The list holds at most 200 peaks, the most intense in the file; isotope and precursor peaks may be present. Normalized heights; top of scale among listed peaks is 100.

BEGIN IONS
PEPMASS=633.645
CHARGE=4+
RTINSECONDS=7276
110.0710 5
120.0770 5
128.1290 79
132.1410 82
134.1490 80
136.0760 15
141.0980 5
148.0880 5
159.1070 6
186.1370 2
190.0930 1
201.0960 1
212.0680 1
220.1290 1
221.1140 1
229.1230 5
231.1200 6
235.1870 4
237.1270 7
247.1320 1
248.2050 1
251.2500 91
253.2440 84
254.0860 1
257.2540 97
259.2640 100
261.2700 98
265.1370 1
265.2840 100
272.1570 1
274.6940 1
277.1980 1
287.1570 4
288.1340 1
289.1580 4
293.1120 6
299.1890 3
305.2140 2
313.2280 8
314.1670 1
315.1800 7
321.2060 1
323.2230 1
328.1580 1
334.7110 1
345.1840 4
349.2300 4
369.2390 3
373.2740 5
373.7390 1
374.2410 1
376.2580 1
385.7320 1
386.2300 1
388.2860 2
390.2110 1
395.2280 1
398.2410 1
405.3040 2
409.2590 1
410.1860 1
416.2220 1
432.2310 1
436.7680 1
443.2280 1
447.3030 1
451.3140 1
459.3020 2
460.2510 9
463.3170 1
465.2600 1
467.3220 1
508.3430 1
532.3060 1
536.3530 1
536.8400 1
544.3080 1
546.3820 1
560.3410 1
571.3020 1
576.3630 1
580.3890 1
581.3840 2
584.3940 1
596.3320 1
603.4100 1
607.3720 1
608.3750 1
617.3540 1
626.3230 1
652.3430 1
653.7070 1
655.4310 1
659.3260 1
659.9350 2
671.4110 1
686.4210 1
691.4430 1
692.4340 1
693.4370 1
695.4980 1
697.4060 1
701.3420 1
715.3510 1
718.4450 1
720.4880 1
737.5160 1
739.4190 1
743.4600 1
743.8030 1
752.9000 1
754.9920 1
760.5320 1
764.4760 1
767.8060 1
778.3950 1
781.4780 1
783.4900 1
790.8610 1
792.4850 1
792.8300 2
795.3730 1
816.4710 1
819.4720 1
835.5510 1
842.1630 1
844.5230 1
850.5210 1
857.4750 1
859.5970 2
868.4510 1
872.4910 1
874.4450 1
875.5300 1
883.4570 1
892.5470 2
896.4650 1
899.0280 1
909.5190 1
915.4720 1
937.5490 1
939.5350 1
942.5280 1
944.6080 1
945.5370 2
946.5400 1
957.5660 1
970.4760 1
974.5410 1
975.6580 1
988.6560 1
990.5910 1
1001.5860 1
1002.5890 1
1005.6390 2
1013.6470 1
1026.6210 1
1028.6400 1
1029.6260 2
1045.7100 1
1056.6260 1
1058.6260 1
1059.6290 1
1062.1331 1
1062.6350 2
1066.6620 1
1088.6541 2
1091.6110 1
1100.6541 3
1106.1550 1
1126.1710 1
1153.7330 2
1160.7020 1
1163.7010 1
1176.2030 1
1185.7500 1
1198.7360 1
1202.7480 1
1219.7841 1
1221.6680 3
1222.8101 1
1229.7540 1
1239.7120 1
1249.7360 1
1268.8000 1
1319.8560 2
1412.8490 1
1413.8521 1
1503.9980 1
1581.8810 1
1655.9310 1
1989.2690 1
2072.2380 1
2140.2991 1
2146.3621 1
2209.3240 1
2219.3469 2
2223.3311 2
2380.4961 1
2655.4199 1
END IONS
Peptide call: [TMTpro]-K[TMTpro]YEAIVTILK[TMTpro]PSTR [90%]
PTMs: a TMTpro tag on the N-terminus, a TMTpro tag on K1 and a TMTpro tag on K10 | Monoisotopic mass: 2530.5668 Da | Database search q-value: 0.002 | Organism: Cricetulus griseus
What each peak is:
460.2510 → y4
892.5470 → y5 +K[TMTpro]
1005.6390 → y6 +L
1219.7841 → y8 +TI
659.9350 → y9(2+) +V
737.5160 → b1 +[TMTpro]-K[TMTpro]
1029.6260 → b3 +YE
1100.6541 → b4 +A
607.3720 → b5(2+) +I
691.4430 → b10(3+)
345.1840 → y3-18
443.2280 → y4-17
875.5300 → y5-17
1202.7480 → y8-17
743.4600 → y11-17(2+)
844.5230 → precursor(3+)
136.0760 → Y immonium
305.2140 → tag ion
128.1290 → reporter ion
132.1410 → reporter ion
134.1490 → reporter ion

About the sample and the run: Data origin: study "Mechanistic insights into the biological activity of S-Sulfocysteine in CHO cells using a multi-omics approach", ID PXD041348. The analysed material came from Cricetulus griseus. Experimental condition: run type: fraction series; strain: CHO-K1 GS; material: cells; extract: tryptic peptides, high pH reversed-phase fraction; fraction: fraction 4. Cleavage enzyme: trypsin. MS/MS acquired on timsTOF Pro.